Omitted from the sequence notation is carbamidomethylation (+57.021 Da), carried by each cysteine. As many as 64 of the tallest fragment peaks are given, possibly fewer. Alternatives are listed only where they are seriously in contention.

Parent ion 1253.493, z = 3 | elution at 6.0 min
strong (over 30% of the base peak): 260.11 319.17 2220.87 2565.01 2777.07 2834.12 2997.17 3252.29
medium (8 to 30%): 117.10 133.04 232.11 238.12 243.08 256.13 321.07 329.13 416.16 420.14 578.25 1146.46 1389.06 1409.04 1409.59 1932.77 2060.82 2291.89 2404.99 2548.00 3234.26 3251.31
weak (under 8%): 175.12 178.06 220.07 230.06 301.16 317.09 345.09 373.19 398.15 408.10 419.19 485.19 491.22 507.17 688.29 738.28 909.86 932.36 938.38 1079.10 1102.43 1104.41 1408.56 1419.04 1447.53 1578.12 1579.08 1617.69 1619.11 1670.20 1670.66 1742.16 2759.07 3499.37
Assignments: y1 (175.12), y3 (319.17), y5 (491.22), y6 (578.25), y7 (738.28), y9 (932.36), y14 (1447.53), y17++ (909.86), y18++ (938.38), y19 (1932.77), y20 (2060.82), y21 (2220.87), y22 (2291.89), y22++ (1146.46), y23 (2404.99), y24 (2565.01), y26 (2777.07), y26++ (1389.06), y27 (2834.12), y28 (2997.17), y30++ (1578.12), y31 (3252.29), y33 (3499.37), b2 (260.11), b3 (420.14), b4 (507.17), y3-H2O (301.16), y21-NH3++ (1102.43), y24-NH3 (2548.00), y26-H2O (2759.07), y27-H2O++ (1408.56), y27-NH3++ (1409.04), y31-H2O (3234.26), a2 (232.11), internal PGT-H2O (238.12), internal PGT (256.13), internal CC (321.07), internal CCS (408.10), internal PGTY (419.19), immonium C(cam) (133.04)
Best match: VCCSPGTYGPDCLACQGGSQRPCSGNGHCSGDGSR
Estimated confidence: 99%
Alternative assignments: none
Modified residues: only the fixed ones | Molecular formula: C143H224N52O56S6 | Calculated monoisotopic mass: 3757.4603 Da | Precursor neutral mass: 3757.457 Da | Residues the ladder does not order: V1-C2, G6-T7, P10-D11, S19-R21, P22-N26, G27-H28, G31-D32, G33-S34

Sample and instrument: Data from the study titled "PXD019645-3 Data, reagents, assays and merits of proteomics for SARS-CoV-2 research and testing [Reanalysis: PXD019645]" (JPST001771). The sample: material: cells. Digest: trypsin. The instrument in this experiment was Orbitrap Fusion Lumos.